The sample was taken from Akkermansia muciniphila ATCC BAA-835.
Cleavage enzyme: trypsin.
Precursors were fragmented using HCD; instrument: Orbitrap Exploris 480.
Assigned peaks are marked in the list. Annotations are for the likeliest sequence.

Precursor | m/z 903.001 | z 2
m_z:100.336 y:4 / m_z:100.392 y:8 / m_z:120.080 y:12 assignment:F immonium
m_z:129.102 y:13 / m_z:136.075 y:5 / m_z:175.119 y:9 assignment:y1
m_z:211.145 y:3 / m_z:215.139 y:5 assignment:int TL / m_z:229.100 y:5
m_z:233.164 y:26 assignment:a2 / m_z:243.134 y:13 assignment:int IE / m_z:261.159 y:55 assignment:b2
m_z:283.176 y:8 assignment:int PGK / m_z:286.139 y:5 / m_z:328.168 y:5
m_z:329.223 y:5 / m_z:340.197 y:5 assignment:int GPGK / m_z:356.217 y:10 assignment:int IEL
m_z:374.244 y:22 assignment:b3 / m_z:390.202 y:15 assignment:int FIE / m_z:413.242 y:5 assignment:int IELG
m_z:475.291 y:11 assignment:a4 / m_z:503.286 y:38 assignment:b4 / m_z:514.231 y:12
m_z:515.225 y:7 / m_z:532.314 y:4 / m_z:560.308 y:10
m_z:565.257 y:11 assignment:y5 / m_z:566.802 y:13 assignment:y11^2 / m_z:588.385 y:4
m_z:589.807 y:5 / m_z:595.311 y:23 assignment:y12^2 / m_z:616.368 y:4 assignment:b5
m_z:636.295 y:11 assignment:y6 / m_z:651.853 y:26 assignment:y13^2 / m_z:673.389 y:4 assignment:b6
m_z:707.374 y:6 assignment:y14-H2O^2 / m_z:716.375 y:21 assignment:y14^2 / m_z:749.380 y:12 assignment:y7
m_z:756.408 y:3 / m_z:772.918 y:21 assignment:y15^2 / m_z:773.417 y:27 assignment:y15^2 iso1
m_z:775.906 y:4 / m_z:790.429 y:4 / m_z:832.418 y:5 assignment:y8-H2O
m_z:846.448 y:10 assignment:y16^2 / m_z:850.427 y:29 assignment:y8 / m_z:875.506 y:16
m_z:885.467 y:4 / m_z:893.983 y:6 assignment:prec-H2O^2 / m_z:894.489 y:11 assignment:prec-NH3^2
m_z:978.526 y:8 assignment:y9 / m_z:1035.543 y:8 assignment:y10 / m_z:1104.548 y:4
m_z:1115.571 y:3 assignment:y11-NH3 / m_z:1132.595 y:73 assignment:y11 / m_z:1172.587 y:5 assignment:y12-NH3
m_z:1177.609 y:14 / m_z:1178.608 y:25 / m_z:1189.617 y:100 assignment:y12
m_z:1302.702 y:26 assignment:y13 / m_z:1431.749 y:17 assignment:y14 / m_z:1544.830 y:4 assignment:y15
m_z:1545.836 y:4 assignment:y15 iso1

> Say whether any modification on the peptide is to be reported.
Negative.

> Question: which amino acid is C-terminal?
Arginine, i.e. R.

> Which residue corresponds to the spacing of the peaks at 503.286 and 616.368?
The residue matching the gap of 113.082 is leucine or isoleucine (L/I), residue mass 113.084.

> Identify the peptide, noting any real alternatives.
LFIELGPGKTLAGMMAR
ID confidence: 90%
Could also be: none

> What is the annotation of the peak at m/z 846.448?
The ion at m/z 846.448 is y16^2, corresponding to the last 16 residues (FIELGPGKTLAGMMAR), charge 2+.

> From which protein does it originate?
Malonyl CoA-acyl carrier protein transacylase (Amuc_1507, B2UL55), residues 267 to 283.